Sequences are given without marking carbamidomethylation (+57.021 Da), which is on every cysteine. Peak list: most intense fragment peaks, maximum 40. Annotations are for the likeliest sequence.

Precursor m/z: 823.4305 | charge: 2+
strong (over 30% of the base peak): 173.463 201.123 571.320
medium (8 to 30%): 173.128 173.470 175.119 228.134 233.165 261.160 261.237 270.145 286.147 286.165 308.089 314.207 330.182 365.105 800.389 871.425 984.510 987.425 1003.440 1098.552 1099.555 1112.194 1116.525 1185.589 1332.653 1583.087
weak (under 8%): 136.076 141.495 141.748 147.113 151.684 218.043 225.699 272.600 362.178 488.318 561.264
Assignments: {"a2": 173.128, "y1": 175.119, "b2": 201.123, "internal-NL": 228.134, "internal-LF-CO": 233.165, "internal-LF": 261.160, "y2-H2O": 286.147, "b3": 314.207, "y5": 571.320, "y7": 800.389, "y8": 871.425, "y9": 984.510, "y10": 1098.552, "y10 isotope": 1099.555, "y11": 1185.589, "y12": 1332.653}
Top candidate: TVLFSNLANDPAVER, probability 0.99
Calculated mass: 1644.8471 Da
Error: -0.4 ppm
Matched intensity: 50%
Cleavages seen: 9 of 14
Neutral mass: 1644.846 Da

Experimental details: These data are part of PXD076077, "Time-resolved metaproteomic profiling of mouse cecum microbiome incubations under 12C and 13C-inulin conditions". Digested with trypsin. How were the spectra acquired? On Orbitrap Fusion, using HCD.